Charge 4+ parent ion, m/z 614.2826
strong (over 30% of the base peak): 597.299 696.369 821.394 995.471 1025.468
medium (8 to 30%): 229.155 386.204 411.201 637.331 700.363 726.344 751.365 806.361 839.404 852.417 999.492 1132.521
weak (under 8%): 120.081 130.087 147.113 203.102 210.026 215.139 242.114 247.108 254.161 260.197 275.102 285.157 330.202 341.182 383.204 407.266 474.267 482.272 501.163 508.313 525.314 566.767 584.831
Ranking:
#1 RPEVDVM(ox)C(cam)TAFHDNEETFLK: firm, 99%
Modified residues: oxidation on M7 and carbamidomethylation on C8 | Monoisotopic mass: 2453.0991 Da | Error: +0.9 ppm | Bonds covered: 13 of 19 | Protein: Albumin (ALB, P02768) | Location: 141-160 | Organism: Homo sapiens | Cleavage: one end was not made by the enzyme
Fragment matches:
120.081  Imm-F
130.087  y_1-NH3
147.113  y_1
254.161  b_2
260.197  y_2
383.204  b_3
407.266  y_3
482.272  b_4
508.313  y_4
566.767  y_9 2+
597.299  b_5
696.369  b_6
726.344  y_12 2+
806.361  y_13 2+
995.471  y_8
1132.521  y_9

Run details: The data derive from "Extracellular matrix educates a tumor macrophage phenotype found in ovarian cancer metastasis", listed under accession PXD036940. The sample material stems from Homo sapiens. Conditions of this sample: clinical group: ovarian cancer metastasis; extract: ECM enrichment, urea solubilization, trypsin digest. The peptides come from proteins digested with trypsin. Measured on Q Exactive.